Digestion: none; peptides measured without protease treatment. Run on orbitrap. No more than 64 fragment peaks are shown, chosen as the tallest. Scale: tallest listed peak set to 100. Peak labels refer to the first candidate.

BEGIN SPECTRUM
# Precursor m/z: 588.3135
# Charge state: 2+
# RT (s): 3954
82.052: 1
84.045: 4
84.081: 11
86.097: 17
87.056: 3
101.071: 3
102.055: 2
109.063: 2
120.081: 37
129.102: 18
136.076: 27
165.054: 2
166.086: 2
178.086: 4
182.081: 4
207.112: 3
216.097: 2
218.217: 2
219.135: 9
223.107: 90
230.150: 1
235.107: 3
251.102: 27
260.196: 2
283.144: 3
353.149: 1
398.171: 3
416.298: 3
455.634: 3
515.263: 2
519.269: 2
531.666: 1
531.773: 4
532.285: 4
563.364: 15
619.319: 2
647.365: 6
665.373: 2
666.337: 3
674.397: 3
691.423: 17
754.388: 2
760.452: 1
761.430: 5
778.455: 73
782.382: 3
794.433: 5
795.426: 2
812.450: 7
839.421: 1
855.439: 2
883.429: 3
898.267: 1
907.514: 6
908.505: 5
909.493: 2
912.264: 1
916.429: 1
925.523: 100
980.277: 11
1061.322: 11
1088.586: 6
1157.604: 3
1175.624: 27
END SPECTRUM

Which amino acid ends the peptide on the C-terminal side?
Leucine or isoleucine [L/I].

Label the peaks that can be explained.
y2	260.196
y3	416.298
y4	563.364
y5	691.423
y6	778.455
y7	925.523
y8	1088.586
b2	251.102
b3	398.171
b7	916.429
y5-NH3	674.397
y6-NH3	761.430
y7-H2O	907.514
a2	223.107
prec	1175.624
int(FS-CO)	207.112
int(SQ)	216.097
int(FS)	235.107
int(SQFR)	519.269
immonium Q-NH3	84.045
immonium K-NH3	84.081
immonium L/I	86.097
immonium Q	101.071
immonium F	120.081
immonium Y	136.076

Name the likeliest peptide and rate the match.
{"SYFSQFRKI": "99%"}

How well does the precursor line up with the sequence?
The error is -0.9 ppm, given a calculated m/z of 588.3140.

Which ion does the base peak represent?
The peak at m/z 925.523 is assigned to y7, which represents the last 7 residues (FSQFRKI), charge 1+.

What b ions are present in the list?
b2, b3 and b7.